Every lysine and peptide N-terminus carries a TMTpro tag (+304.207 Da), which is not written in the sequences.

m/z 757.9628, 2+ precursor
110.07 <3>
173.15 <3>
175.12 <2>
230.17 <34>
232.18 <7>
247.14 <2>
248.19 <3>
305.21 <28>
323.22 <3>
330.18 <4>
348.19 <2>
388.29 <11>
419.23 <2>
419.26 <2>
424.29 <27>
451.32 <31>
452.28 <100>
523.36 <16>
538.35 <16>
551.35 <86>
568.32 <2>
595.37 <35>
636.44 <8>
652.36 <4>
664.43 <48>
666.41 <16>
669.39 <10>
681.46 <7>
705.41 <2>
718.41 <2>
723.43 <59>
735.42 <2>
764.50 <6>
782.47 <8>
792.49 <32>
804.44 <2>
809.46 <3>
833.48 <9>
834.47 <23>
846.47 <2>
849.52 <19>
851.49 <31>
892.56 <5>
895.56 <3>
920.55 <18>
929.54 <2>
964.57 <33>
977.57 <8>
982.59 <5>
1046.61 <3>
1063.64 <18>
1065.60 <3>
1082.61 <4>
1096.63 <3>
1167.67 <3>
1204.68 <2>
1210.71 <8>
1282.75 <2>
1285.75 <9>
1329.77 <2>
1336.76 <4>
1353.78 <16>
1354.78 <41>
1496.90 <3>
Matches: {"FVIQGAGSK": "near certain, 99%"}
Molecular formula: C57[13C]14H117N13[15N]4O18
Share of listed intensity explained: 74%
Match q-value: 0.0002
Protein match: Stalled ribosome sensor GCN1 (Gcn1, E9PVA8)
Location: 2410-2418
Neutral mass: 1513.911 Da
Order taken from the database: none
Marked peaks:
451.32: y_1
538.35: y_2
595.37: y_3
666.41: y_4
723.43: y_5
851.49: y_6
964.57: y_7
1063.64: y_8
452.28: b_1
551.35: b_2
664.43: b_3
792.49: b_4
849.52: b_5
920.55: b_6
977.57: b_7
833.48: y_6-H2O
834.47: y_6-NH3
424.29: a_1
523.36: a_2
636.44: a_3
764.50: a_4
892.56: a_6
305.21: intact tag

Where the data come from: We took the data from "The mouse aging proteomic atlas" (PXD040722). Organism of origin: Mus musculus. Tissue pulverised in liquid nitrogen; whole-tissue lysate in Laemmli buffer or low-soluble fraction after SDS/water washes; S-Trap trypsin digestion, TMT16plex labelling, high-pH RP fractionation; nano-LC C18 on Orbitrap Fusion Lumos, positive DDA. Enzyme: trypsin. The peptides were measured on Orbitrap Fusion Lumos.